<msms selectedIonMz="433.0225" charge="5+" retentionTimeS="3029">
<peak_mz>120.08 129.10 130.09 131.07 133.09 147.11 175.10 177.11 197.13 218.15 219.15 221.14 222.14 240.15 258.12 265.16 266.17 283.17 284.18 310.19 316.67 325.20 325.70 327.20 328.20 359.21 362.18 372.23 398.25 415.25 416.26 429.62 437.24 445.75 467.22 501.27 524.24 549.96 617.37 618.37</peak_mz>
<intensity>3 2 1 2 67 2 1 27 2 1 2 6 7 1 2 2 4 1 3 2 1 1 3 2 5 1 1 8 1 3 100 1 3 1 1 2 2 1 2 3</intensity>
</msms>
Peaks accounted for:
mz,ion
120.08,imm F
129.10,y1-H2O
130.09,y1-NH3
147.11,y1
197.13,a2
218.15,y2
258.12,y4^2
316.67,b5^2
362.18,b3
429.62,parent-NH3^5
437.24,b7^2
467.22,y7^2
501.27,b8^2
524.24,y8^2
ID: (pyro)-QIHNRIQQLNFRDC(cam)HAK (90%)
Chemical formula: C92H145N33O26S
Precursor mass error: +0.1 ppm
Matched intensity: 9%
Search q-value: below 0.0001
Taxon: Trichoplusia ni
Stretches of unproven order: Q1-H3, N4-R5, I6-Q7, F11-D13, C14-H15

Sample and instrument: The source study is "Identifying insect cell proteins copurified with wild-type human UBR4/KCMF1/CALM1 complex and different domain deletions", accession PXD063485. The specimen is from Trichoplusia ni. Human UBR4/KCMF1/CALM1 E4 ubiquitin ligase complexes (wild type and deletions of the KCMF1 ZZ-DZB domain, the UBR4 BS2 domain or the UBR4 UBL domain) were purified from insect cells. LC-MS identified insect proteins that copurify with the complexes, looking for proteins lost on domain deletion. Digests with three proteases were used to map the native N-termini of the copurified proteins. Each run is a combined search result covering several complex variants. Conditions of this sample: strain: High Five cells; material: purified recombinant human UBR4/KCMF1/CALM1 complex with copurified insect proteins; extract: HisTrap affinity and size-exclusion purification. The protease here was trypsin. Measured on Orbitrap Exploris 480 (HCD).